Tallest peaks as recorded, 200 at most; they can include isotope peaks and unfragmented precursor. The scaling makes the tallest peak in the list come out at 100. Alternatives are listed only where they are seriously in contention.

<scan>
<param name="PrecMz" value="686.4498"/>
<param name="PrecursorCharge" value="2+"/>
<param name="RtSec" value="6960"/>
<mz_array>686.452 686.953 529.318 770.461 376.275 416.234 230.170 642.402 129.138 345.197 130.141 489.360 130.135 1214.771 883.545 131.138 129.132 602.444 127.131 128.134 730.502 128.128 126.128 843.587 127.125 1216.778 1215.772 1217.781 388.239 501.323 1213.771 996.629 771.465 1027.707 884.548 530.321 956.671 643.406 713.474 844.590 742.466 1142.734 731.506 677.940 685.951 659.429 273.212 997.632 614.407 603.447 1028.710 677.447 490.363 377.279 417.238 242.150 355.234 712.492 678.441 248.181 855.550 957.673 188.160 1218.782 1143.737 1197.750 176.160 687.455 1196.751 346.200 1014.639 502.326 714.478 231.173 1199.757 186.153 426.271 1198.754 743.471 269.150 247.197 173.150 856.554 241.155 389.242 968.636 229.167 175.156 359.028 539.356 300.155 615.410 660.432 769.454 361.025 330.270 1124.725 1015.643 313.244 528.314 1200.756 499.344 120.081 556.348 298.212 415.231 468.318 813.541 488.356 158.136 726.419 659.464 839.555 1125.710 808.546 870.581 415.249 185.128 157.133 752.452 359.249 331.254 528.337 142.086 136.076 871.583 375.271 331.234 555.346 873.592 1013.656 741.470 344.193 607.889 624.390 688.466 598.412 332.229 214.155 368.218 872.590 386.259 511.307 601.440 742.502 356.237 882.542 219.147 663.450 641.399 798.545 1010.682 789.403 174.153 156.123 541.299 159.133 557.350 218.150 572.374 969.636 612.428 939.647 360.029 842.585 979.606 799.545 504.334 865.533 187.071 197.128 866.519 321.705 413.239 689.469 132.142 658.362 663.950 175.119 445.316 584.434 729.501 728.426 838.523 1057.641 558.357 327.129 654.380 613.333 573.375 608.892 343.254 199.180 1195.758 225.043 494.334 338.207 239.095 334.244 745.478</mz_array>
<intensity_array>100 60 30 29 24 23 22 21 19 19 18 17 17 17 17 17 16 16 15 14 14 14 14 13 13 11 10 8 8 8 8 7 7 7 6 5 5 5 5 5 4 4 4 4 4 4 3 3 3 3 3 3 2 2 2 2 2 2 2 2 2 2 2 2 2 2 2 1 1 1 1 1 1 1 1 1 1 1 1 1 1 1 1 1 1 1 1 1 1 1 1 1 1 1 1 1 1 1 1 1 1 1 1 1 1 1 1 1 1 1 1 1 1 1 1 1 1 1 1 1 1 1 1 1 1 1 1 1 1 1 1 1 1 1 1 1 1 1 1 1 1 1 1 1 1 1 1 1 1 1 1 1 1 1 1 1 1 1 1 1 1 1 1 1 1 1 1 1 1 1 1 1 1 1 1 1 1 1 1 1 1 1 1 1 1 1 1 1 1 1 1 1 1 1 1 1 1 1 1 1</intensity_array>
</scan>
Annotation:
| m/z | ion |
|---|---|
| 126.128 | reporter ion |
| 127.125 | reporter ion |
| 127.131 | reporter ion |
| 128.128 | reporter ion |
| 128.134 | reporter ion |
| 129.132 | reporter ion |
| 129.138 | reporter ion |
| 130.135 | reporter ion |
| 130.141 | reporter ion |
| 131.138 | reporter ion |
| 132.142 | reporter ion+i |
| 157.133 | internal AL-CO |
| 185.128 | internal AL |
| 214.155 | internal LQ-CO |
| 230.170 | whole tag |
| 231.173 | whole tag+i |
| 242.150 | internal LQ |
| 298.212 | internal ALL |
| 345.197 | b1 |
| 346.200 | b1+i |
| 355.234 | internal LLQ |
| 356.237 | internal LLQ+i |
| 359.249 | y1-NH3 |
| 376.275 | y1 |
| 377.279 | y1+i |
| 388.239 | a2 |
| 389.242 | a2+i |
| 416.234 | b2 |
| 417.238 | b2+i |
| 426.271 | internal ALLQ |
| 468.318 | internal LLQL |
| 489.360 | y2 |
| 490.363 | y2+i |
| 501.323 | a3 |
| 502.326 | a3+i |
| 511.307 | b3-H2O |
| 529.318 | b3 |
| 530.321 | b3+i |
| 584.434 | y3-H2O |
| 602.444 | y3 |
| 603.447 | y3+i |
| 614.407 | a4 |
| 615.410 | a4+i |
| 624.390 | b4-H2O |
| 642.402 | b4 |
| 643.406 | b4+i |
| 677.447 | parent-H2O^2 |
| 677.940 | parent-NH3^2 |
| 678.441 | parent-NH3^2+i |
| 686.452 | parent^2 |
| 686.953 | parent^2+i |
| 687.455 | parent^2+2i |
| 712.492 | y4-H2O |
| 713.474 | y4-NH3 |
| 714.478 | y4-NH3+i |
| 730.502 | y4 |
| 731.506 | y4+i |
| 742.466 | a5 |
| 743.471 | a5+i |
| 752.452 | b5-H2O |
| 770.461 | b5 |
| 771.465 | b5+i |
| 843.587 | y5 |
| 844.590 | y5+i |
| 855.550 | a6 |
| 856.554 | a6+i |
| 865.533 | b6-H2O |
| 866.519 | b6-NH3 |
| 883.545 | b6 |
| 884.548 | b6+i |
| 939.647 | y6-NH3 |
| 956.671 | y6 |
| 957.673 | y6+i |
| 968.636 | a7 |
| 969.636 | a7+i |
| 979.606 | b7-NH3 |
| 996.629 | b7 |
| 997.632 | b7+i |
| 1010.682 | y7-NH3 |
| 1027.707 | y7 |
| 1028.710 | y7+i |
Call: (tmt)-DALLQLLK(tmt)
Est. probability: 99%
Formula: C58[13C]8H116N12[15N]2O16 | Mass error: -3.8 ppm | Matched intensity: 85% | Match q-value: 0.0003 | Protein: Bystin (bys, P51406) | Residues: 380-387 | Species: Drosophila melanogaster | Precursor neutral mass: 1370.885 Da

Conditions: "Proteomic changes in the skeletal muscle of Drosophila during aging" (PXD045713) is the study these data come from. Sample species: Drosophila melanogaster. Experimental condition: run type: fraction series; strain: w1118; material: thorax (skeletal muscle), male; mixed conditions: age 1 week and 8 weeks; fraction: 14. The protease here was trypsin. Instrument = Orbitrap Fusion; fragmentation = HCD.